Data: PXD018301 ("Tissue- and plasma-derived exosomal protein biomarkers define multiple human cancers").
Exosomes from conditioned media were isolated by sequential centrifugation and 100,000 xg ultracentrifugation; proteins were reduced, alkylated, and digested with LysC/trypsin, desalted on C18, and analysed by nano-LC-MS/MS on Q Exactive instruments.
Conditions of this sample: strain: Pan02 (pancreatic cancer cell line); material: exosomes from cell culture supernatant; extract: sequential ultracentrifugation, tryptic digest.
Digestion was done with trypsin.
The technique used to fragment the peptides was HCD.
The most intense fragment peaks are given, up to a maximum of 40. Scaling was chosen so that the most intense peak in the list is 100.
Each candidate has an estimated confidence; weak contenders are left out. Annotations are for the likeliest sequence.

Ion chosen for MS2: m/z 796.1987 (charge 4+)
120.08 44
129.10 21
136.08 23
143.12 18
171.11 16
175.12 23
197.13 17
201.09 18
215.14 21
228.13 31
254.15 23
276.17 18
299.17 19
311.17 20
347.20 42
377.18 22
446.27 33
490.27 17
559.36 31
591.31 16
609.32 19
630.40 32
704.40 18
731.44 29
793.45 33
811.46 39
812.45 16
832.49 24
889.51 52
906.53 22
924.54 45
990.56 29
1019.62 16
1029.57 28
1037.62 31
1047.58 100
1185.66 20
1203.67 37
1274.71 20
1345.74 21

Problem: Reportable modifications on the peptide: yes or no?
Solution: None to report.

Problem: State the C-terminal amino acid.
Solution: R = arginine.

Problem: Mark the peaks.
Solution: 175.12 (y1), 276.17 (y2), 347.20 (y3), 446.27 (y4), 559.36 (y5), 630.40 (y6), 731.44 (y7), 832.49 (y8), 889.51 (y9), 990.56 (y10), 1047.58 (y11), 1203.67 (y13), 1274.71 (y14), 1345.74 (y15), 811.46 (b8), 924.54 (b9), 1037.62 (b10), 1029.57 (y11-H2O), 1185.66 (y13-H2O), 609.32 (b6-H2O), 793.45 (b8-H2O), 906.53 (b9-H2O), 1019.62 (b10-H2O), 143.12 (int LG-CO), 171.11 (int LG), 197.13 (int PV), 215.14 (int LT), 228.13 (int LGG), 299.17 (int GGIA)

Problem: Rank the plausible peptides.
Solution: EPVSLTLALLLGGLTMGGIAAGVGTGTTALVATR
Chance of being right: 0.99
Competing matches: none

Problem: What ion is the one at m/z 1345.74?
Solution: The ion observed at m/z 1345.74 is y15. It represents the last 15 residues (AAGVGTGTTALVATR), charge 1+.

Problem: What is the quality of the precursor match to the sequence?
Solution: The computed m/z is 796.2021; the error is therefore -4.2 ppm.

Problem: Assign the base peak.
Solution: m/z: 1047.58 | Ion: y11 | Description: the last 11 residues (GTGTTALVATR), charge 1+

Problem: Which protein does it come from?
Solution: Envelope polyprotein (env, A0A345IT93, Mus musculus), residues 351 to 384.